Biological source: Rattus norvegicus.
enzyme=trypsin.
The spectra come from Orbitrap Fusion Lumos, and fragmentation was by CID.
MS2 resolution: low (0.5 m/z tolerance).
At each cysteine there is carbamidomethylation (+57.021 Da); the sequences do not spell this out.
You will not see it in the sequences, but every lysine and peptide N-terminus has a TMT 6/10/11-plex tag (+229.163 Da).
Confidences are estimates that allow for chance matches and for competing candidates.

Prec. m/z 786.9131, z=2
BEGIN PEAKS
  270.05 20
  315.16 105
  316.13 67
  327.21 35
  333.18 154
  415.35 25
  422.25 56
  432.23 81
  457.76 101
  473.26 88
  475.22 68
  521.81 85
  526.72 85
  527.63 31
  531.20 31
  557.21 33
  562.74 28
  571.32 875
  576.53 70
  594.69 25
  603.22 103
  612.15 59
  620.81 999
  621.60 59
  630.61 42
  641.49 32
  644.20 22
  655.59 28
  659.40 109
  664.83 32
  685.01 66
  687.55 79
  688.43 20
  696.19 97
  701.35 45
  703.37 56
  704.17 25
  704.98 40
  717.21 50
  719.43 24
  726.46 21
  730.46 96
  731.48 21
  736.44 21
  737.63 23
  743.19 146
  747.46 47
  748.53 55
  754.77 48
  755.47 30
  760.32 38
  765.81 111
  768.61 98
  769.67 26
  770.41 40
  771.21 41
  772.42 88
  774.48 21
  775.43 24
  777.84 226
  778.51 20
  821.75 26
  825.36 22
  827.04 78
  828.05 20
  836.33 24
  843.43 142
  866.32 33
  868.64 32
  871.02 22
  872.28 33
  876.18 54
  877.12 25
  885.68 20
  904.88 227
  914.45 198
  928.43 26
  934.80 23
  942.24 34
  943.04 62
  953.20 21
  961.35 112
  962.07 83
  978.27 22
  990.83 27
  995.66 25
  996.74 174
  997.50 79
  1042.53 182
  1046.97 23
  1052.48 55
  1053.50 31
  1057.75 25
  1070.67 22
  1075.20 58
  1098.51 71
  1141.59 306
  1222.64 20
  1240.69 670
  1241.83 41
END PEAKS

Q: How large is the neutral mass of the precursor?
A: Applying (m/z − 1.00728) × 2 yields 1571.812 Da.

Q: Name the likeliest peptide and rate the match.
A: GSTPEAAAQVVQW (confidence 0.99)

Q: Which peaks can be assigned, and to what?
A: 315.16 -> y2-H2O, 333.18 -> y2, 432.23 -> y3, 475.22 -> b3, 659.40 -> y5, 701.35 -> b5, 730.46 -> y6, 731.48 -> y6 iso1, 772.42 -> b6, 777.84 -> prec-H2O^2, 825.36 -> b7-H2O, 843.43 -> b7, 914.45 -> b8, 1042.53 -> b9, 1098.51 -> y10, 1141.59 -> b10, 1222.64 -> b11-H2O, 1240.69 -> b11, 1241.83 -> b11 iso1

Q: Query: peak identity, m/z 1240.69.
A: The annotation at m/z 1240.69 is b11, which stands for the first 11 residues (GSTPEAAAQVV), charge 1+.

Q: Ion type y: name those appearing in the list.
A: y2, y3, y5, y6 and y10.

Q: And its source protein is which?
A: Elongation factor 1-gamma (Eef1g, Q68FR6), residues 86 to 98 (not unique: other genes encoding it, 1).

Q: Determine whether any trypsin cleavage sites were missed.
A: Missed sites: 0.